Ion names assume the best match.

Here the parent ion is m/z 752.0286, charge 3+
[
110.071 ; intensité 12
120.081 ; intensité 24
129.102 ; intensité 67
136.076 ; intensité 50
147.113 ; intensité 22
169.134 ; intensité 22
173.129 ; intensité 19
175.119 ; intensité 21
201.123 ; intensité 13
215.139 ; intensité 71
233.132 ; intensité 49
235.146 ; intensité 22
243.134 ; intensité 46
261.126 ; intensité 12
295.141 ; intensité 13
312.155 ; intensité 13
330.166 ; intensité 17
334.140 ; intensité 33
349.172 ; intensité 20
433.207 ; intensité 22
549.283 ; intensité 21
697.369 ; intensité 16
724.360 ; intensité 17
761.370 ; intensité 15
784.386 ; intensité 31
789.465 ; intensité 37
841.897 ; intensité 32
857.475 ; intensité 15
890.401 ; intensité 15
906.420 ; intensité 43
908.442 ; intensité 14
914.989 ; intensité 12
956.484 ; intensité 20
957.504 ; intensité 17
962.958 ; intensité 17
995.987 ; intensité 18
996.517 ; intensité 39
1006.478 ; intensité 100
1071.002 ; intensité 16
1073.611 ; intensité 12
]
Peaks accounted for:
147.113: y1
349.172: y3
549.283: y5
784.386: y14++
841.897: y15++
906.420: y16++
962.958: y17++
1006.478: y18++
1071.002: y19++
243.134: b2
330.166: b3
129.102: y1-H2O
312.155: b3-H2O
215.139: a2
173.129: internal SL-CO
201.123: internal SL
136.076: imm Y
First choice: LESLEDAYILRGDDDSLSDK (0.90)
Mods: none | Mass error: -0.4 ppm | Intensity explained: 56% | Bonds covered: 9 of 19 | Stretches of unproven order: A7-D15, S16-L17, S18-D19

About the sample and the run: Recorded for this sample: run type: standard. Precursor fragmentation: HCD. Material: synthetic peptides.